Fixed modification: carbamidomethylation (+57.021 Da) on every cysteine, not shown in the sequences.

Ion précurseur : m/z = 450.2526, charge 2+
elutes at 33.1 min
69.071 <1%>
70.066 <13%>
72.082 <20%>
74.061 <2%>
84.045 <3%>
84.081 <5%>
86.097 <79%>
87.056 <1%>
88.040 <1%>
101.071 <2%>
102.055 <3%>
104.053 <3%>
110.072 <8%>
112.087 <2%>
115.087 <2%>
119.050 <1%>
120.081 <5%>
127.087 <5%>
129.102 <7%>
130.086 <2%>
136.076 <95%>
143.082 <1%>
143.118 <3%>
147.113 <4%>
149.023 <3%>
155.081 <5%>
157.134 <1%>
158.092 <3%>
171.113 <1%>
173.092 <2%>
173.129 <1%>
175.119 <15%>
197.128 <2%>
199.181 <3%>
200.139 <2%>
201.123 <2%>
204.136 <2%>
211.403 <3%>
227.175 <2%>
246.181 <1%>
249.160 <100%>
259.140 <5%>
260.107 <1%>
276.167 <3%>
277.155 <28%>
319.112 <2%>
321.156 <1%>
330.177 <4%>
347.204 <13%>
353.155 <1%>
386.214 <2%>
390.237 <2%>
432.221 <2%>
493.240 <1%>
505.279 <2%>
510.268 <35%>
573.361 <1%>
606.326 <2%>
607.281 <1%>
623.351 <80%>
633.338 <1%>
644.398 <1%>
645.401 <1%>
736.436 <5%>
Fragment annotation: y1 (175.12) | y2 (276.17) | y3 (347.20) | y4 (510.27) | y5 (623.35) | y6 (736.44) | b2 (277.16) | b3 (390.24) | y1-NH3 (158.09) | y3-NH3 (330.18) | y4-NH3 (493.24) | b5-H2O (606.33) | a2 (249.16) | int(AT-H2O) (155.08) | int(AT) (173.09) | int(IL-CO) (199.18) | int(IL) (227.18) | immonium T (74.06) | immonium L/I (86.10) | immonium R-NH3 (112.09) | immonium Y (136.08)
Putative peptide: YILYATR
Probability: 99%
Modifications: none | Formula: C43H66N10O11 | Theoretical neutral mass: 898.4913 Da | Mass error: -0.7 ppm | Share of listed intensity explained: 78% | Bonds covered: 6 of 6 | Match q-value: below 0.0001 | Order not fixed by the main ion series: none

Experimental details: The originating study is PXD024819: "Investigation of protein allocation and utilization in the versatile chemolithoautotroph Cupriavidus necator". The material is from Cupriavidus necator H16. Recorded for this sample: strain: H16 (DSM 428); genome: GCA_000009285.2; material: whole cells; setting: chemostat steady state; medium: minimal medium, ammonium limitation (fructose carbon source); dilution rate: 0.20 per hour. Peptides were generated by digestion with trypsin. MS/MS on Q Exactive HF, fragmentation by HCD.